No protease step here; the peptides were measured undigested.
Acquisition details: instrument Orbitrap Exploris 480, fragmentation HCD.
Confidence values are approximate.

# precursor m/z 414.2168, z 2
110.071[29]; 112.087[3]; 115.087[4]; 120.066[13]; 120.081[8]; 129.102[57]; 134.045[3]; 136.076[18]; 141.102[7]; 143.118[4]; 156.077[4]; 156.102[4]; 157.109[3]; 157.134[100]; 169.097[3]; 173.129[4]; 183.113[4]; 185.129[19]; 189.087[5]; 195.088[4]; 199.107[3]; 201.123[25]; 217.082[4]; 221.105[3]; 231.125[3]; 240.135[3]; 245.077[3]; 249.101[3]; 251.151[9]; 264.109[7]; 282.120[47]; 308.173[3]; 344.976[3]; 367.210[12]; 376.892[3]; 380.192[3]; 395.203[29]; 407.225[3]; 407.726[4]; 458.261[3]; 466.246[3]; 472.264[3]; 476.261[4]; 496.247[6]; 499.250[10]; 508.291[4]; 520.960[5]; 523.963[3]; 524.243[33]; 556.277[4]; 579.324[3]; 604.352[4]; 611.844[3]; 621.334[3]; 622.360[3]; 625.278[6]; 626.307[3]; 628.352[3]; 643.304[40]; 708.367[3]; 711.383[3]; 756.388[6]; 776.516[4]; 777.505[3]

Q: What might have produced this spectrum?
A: ALSGHLET - 99%

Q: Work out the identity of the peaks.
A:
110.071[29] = imm. H; 112.087[3] = n/a; 115.087[4] = n/a; 120.066[13] = y(1); 120.081[8] = n/a; 129.102[57] = n/a; 134.045[3] = n/a; 136.076[18] = n/a; 141.102[7] = n/a; 143.118[4] = n/a; 156.077[4] = n/a; 156.102[4] = n/a; 157.109[3] = n/a; 157.134[100] = a(2); 169.097[3] = n/a; 173.129[4] = n/a; 183.113[4] = n/a; 185.129[19] = b(2); 189.087[5] = n/a; 195.088[4] = n/a; 199.107[3] = n/a; 201.123[25] = n/a; 217.082[4] = n/a; 221.105[3] = n/a; 231.125[3] = n/a; 240.135[3] = n/a; 245.077[3] = n/a; 249.101[3] = n/a; 251.151[9] = n/a; 264.109[7] = internal-SGH-H2O; 282.120[47] = internal-SGH; 308.173[3] = internal-GHL; 344.976[3] = n/a; 367.210[12] = n/a; 376.892[3] = n/a; 380.192[3] = internal-HLE; 395.203[29] = internal-LSGH; 407.225[3] = n/a; 407.726[4] = n/a; 458.261[3] = n/a; 466.246[3] = n/a; 472.264[3] = n/a; 476.261[4] = n/a; 496.247[6] = n/a; 499.250[10] = y(4); 508.291[4] = n/a; 520.960[5] = n/a; 523.963[3] = n/a; 524.243[33] = n/a; 556.277[4] = y(5); 579.324[3] = b(6); 604.352[4] = n/a; 611.844[3] = n/a; 621.334[3] = n/a; 622.360[3] = n/a; 625.278[6] = n/a; 626.307[3] = n/a; 628.352[3] = n/a; 643.304[40] = y(6); 708.367[3] = b(7); 711.383[3] = n/a; 756.388[6] = y(7); 776.516[4] = n/a; 777.505[3] = n/a

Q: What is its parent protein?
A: Annexin A2 (ANXA2, P07355, Homo sapiens), residues 90 to 97 (other genes whose proteins hold it: 1).